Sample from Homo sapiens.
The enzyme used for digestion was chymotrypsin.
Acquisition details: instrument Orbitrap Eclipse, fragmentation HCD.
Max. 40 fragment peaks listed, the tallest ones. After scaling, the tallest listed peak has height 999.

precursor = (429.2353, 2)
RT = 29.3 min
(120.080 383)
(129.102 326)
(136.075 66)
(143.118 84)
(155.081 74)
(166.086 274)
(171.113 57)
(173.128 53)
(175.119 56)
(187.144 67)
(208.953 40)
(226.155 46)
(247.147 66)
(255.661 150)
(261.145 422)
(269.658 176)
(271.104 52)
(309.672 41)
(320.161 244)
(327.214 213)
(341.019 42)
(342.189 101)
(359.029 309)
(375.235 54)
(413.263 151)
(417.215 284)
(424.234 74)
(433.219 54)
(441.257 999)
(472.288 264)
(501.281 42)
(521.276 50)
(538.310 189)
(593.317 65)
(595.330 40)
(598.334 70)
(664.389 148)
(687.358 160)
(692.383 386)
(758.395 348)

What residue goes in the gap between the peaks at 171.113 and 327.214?
The gap comes to 156.101. The residue that fits is arginine (R), residue mass 156.101.

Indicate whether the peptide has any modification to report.
Negative.

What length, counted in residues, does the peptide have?
Its length is 8 residues.

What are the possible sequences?
VARNPPGF
Confidence in the match: confident

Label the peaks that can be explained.
441.26 b4; 261.15 b5-17(2+); 692.38 b7; 120.08 imm F; 758.40 y7; 417.22 y4; 166.09 y1; 320.16 y3; 327.21 b3; 538.31 b5; 269.66 b5(2+); 687.36 y6; 413.26 a4; 664.39 a7; 342.19 ARN internal; 143.12 a2; 424.23 b4-17; 155.08 PG internal; 171.11 b2; 309.67 b6-17(2+)

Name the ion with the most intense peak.
m/z 441.257 is identified as b4, representing the first 4 residues (VARN), charge 1+.

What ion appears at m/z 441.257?
The ion b4 gives the peak at m/z 441.257; it corresponds to the first 4 residues (VARN), charge 1+.

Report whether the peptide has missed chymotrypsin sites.
No missed cleavages.

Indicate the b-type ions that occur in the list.
b2, b3, b4, b5 and b7.